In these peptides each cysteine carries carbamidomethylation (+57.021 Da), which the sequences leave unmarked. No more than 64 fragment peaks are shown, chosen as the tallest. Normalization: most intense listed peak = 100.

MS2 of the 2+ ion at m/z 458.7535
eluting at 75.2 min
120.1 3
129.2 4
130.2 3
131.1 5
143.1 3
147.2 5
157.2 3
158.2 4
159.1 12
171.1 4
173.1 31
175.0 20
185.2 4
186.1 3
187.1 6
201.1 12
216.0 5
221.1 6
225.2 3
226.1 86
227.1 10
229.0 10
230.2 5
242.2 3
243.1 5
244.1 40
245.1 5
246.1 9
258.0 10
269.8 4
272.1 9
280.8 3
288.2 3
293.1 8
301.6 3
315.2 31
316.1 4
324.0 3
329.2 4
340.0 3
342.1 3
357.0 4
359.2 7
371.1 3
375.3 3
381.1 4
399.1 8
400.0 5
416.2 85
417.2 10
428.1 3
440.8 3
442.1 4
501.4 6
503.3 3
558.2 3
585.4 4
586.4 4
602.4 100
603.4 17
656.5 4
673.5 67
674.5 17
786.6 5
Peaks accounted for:
175.0 y1
246.1 y2
359.2 y3
416.2 y4
602.4 y5
673.5 y6
786.6 y7
131.1 b1
244.1 b2
315.2 b3
558.2 b5
229.0 y2-NH3
226.1 b2-H2O
216.0 a2
159.1 imm. W
417.2 y4 iso1
603.4 y5 iso1
674.5 y6 iso1
Peptide: [Carbamyl]-SIAWGIAR (fairly confident)
Modified residues: carbamylation on the N-terminus; Elemental formula: C41H65N13O11; Calculated monoisotopic mass: 915.4927 Da; Cleavages seen: 7 of 7; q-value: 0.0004; From protein: Enoyl-[acyl-carrier-protein] reductase [NADH] (Mchl_4661, B7KQ42); Location: 25-32; Taxon: Methylorubrum extorquens; Observed mass: 915.492 Da; Residues the ladder does not order: none

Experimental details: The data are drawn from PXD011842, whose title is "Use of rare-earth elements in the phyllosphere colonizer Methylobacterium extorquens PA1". Organism(s): Methylorubrum extorquens PA1. Sample details: strain: PA1; material: bacterial cells. Digestion enzyme: trypsin. Recorded with HCD fragmentation (instrument: Orbitrap Fusion). Low-resolution MS/MS; allow 0.5 m/z on fragment masses.